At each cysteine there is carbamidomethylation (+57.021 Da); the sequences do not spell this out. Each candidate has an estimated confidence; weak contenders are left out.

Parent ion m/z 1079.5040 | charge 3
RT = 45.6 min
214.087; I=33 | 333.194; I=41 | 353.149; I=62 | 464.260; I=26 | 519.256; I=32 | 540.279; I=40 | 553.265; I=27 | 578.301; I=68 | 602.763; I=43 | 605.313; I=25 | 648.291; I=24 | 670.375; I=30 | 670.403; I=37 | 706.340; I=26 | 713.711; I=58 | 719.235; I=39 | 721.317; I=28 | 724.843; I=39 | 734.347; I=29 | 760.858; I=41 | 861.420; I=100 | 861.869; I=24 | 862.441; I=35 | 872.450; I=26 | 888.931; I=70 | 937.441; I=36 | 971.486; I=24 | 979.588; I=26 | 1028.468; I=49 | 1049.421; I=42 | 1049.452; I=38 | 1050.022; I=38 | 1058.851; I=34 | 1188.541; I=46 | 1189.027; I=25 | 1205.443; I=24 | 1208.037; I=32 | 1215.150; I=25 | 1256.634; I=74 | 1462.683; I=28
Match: AFQTAEGGVPSTNGMAAALAGLTADADGDCLGAR
Match confidence: low, 60%
Measured neutral mass: 3235.490 Da
Explained peaks: b5 (519.256) | b6 (648.291) | b9 (861.420) | b11-NH3 (1028.468) | y10 (1049.421) | y25++ (1188.541) | y15 (1462.683)

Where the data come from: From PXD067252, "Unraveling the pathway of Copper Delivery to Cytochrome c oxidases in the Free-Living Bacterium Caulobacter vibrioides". This one is from Caulobacter vibrioides NA1000. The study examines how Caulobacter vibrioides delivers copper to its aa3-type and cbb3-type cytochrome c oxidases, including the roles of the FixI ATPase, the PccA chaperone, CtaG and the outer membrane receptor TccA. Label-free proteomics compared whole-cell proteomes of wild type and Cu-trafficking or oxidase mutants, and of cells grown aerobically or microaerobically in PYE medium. Recorded for this sample: strain: NA1000; material: whole cells. The enzyme used for digestion was trypsin. Mass spectrometer: timsTOF Pro.